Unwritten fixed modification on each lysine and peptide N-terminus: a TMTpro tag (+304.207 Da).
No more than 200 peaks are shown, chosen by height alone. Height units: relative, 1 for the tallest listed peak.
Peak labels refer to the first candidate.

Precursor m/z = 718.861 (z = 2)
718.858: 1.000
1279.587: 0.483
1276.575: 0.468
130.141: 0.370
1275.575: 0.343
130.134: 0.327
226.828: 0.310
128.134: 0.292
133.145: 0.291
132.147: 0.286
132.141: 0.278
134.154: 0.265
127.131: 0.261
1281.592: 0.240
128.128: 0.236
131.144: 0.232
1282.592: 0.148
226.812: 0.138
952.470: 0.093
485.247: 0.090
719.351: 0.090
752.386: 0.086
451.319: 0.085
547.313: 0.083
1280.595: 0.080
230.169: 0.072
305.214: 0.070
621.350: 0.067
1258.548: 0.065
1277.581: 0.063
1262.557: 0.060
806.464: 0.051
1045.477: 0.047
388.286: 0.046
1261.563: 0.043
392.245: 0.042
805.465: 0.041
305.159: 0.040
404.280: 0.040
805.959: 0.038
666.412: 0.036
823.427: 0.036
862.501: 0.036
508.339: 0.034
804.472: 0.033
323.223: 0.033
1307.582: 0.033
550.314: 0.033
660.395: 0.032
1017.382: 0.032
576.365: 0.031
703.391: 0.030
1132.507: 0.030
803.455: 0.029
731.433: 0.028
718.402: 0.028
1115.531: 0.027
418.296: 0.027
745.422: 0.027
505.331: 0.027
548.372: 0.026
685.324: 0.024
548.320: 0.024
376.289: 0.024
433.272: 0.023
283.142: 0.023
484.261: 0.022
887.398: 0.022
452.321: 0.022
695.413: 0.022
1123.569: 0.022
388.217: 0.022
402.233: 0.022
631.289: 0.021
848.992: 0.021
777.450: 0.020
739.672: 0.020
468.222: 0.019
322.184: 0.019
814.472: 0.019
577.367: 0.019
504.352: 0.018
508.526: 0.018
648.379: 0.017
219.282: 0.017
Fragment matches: 322.184 (y2+), 485.247 (y3+), 685.324 (y5+), 887.398 (y7+), 1045.477 (y9+), 392.245 (b1+), 550.314 (b3+), 621.350 (b4+), 752.386 (b5+), 823.427 (b6+), 952.470 (b7+), 1115.531 (b8+), 305.159 (y2-NH3+), 468.222 (y3-NH3+), 718.858 (parent++), 305.214 (cleaved tag), 127.131 (reporter), 128.128 (reporter), 128.134 (reporter), 130.134 (reporter), 130.141 (reporter), 131.144 (reporter), 132.141 (reporter), 132.147 (reporter), 133.145 (reporter), 134.154 (reporter)
Proposed peptide: SGTAMAEYFR
Confidence: firm
PTMs: only the fixed ones; Molecular formula: C57[13C]7H98N14[15N]2O19S; Bond coverage: 7 of 9; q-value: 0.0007; Source protein: ATP synthase subunit alpha (atpA, Q6MGM5); Observed mass: 1435.707 Da

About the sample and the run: Proteins were digested with trypsin. The measurements were made on Orbitrap Fusion Lumos.